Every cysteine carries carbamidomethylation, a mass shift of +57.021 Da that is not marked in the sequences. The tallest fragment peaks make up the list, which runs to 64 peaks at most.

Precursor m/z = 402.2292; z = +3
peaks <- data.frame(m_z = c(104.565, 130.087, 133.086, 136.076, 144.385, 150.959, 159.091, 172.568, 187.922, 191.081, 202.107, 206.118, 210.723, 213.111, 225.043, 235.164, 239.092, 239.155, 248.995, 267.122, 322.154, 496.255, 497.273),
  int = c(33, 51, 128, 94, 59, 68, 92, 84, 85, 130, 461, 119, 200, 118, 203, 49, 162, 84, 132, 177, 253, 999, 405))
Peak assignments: y3 (496.255), b5 (497.273), y1-NH3 (130.087), immonium Y (136.076), immonium W (159.091)
Leading candidate: TPLANLVYWK - possible, 60%
Observed mass: 1203.666 Da

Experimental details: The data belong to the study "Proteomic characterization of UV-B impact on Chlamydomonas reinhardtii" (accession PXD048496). The sample originates from Chlamydomonas reinhardtii. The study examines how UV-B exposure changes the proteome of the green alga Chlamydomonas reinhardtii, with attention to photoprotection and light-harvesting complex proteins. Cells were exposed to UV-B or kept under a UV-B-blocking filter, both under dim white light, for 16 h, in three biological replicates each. Cells disrupted with glass beads; membrane-enriched pellet solubilized in SDS/Laemmli, stacked in NuPAGE gel, in-gel trypsin digestion; nanoLC-MS/MS on a C18 column with 120-min gradient, Q Exactive HF, label-free. Enzyme: trypsin. Note that the instrument was Q Exactive HF.